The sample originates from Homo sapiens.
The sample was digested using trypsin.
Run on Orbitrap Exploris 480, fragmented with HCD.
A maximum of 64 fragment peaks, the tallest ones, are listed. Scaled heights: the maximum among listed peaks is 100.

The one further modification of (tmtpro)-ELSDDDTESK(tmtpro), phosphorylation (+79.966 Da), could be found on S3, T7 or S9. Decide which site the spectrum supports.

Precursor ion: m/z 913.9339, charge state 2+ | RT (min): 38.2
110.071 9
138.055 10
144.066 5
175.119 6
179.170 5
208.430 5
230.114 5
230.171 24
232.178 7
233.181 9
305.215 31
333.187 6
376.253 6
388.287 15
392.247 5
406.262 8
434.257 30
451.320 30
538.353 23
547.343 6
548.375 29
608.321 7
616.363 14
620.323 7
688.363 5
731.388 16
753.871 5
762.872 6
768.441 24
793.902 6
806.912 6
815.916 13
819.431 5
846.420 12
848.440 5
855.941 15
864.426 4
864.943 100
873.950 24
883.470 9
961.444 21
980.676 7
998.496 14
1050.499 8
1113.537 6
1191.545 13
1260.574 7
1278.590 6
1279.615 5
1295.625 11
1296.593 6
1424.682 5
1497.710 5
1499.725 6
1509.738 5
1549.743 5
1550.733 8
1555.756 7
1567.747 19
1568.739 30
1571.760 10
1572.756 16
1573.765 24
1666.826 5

The ion evidence from y4 at 768.441, y5 at 883.470 and y6 at 998.496 matches a modified S3 and not a modification on T7. The signal assigned to y2 at 538.353, y4 at 768.441 and y6 at 998.496 is compatible with S3 and not with S9. The modification lies on S3, hence (tmtpro)-ELS(ph)DDDTESK(tmtpro).

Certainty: confident, 99%
Labelled peaks:
| m/z | ion |
|---|---|
| 305.22 | cleaved tag |
| 406.26 | a1 |
| 434.26 | b1 |
| 451.32 | y1 |
| 538.35 | y2 |
| 547.34 | b2 |
| 616.36 | b3-H3PO4 |
| 731.39 | b4-H3PO4 |
| 768.44 | y4 |
| 846.42 | b5-H3PO4 |
| 864.94 | precursor-H3PO4++ |
| 883.47 | y5 |
| 961.44 | b6-H3PO4 |
| 998.50 | y6 |
| 1191.55 | b8-H3PO4 |
| 1295.63 | y9-H3PO4 |